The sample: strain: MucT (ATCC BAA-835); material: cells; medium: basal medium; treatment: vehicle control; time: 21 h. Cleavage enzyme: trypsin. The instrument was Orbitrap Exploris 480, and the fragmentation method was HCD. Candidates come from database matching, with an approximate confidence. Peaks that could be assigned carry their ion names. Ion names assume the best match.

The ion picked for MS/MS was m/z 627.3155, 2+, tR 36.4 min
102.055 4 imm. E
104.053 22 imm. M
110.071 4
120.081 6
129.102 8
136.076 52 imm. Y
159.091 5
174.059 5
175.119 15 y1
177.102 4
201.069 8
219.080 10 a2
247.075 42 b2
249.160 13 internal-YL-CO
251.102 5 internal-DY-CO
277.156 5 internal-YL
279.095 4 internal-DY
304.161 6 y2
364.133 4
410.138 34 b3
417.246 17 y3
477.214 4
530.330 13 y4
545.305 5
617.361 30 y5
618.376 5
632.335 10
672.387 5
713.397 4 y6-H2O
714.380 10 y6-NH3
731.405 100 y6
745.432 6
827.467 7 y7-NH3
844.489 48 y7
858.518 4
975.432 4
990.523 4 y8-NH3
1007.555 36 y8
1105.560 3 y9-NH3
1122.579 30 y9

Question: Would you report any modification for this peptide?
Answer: Nope.

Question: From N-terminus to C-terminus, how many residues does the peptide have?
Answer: It has 10 residues.

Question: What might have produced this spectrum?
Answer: MDYLNSILER
ID confidence: very strong, 99%